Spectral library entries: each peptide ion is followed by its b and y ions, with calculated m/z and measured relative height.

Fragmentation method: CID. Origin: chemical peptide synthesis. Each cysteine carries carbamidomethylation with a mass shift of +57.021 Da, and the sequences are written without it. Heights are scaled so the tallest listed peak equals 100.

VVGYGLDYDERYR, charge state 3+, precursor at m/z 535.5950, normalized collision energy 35
175.12 1 y1
199.14 4 b2
247.65 1 y3^2+
256.17 1 b3
312.17 1 y4^2+
338.18 1 y2
369.68 1 y5^2+
419.23 1 b4
451.21 1 y6^2+
476.25 1 b5
494.28 1 y3
508.73 1 y7^2+
565.27 1 y8^2+
589.33 1 b6
593.78 4 y9^2+
623.33 1 y4
634.30 1 b11^2+
675.31 1 y10^2+
703.82 1 y11^2+
704.36 100 b7
715.83 1 b12^2+
738.35 1 y5
753.35 6 y12^2+
867.42 1 b8
901.42 1 y6
982.45 1 b9
1111.49 1 b10

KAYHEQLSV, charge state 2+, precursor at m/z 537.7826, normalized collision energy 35
200.14 1 b2
205.12 12 y2
315.16 1 b5^2+
318.20 4 y3
356.68 1 y6^2+
363.20 4 b3
379.19 6 b6^2+
435.73 40 b7^2+
438.22 1 y7^2+
446.26 3 y4
479.24 100 b8^2+
500.26 11 b4
575.30 3 y5
629.30 9 b5
712.36 6 y6
757.36 11 b6
870.45 27 b7
875.43 3 y7
946.46 4 y8
957.48 2 b8

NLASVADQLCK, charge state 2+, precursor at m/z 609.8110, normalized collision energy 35
228.13 34 b2
299.17 26 b3
307.14 14 y2
386.20 13 b4
417.21 1 y7^2+
420.23 12 y3
485.27 17 b5
496.25 7 y9^2+
548.29 11 y4
552.79 5 y10^2+
556.31 20 b6
663.31 42 y5
671.34 8 b7
734.35 100 y6
799.39 6 b8
833.42 29 y7
912.48 16 b9
920.45 84 y8
991.49 100 y9
1072.51 25 b10

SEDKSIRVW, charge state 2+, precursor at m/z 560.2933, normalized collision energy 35
205.10 58 y1
217.08 17 b2
274.12 2 b5^2+
287.18 3 y4^2+
304.17 8 y2
332.11 9 b3
394.74 30 y6^2+
408.71 24 b7^2+
452.26 92 y7^2+
458.25 90 b8^2+
460.20 30 b4
460.27 30 y3
547.24 33 b5
573.35 24 y4
660.32 100 b6
660.38 100 y5
788.48 27 y6
816.42 8 b7
903.50 21 y7
915.49 63 b8
1032.55 1 y8

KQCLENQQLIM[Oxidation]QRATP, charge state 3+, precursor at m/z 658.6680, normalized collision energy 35
209.10 1 b3^2+
217.12 1 y2
257.16 1 b2
288.16 1 y3
330.16 1 b5^2+
360.18 1 y6^2+
387.18 1 b6^2+
416.72 1 y7^2+
417.19 1 b3
444.26 1 y4
451.21 1 b7^2+
473.26 1 y8^2+
515.24 3 b8^2+
530.28 5 b4
537.29 1 y9^2+
571.78 3 b9^2+
572.32 3 y5
601.32 6 y10^2+
628.33 7 b10^2+
658.34 1 y11^2+
659.32 1 b5
719.35 2 y6
765.87 2 b12^2+
773.36 1 b6
779.41 1 y13^2+
832.43 2 y7
843.92 4 b13^2+
859.42 1 y14^2+
879.44 16 b14^2+
901.42 1 b7
923.45 1 y15^2+
929.97 100 b15^2+
945.52 1 y8
1029.48 1 b8
1073.58 1 y9
1142.56 1 b9
1201.64 1 y10
1255.65 1 b10
1402.68 1 b11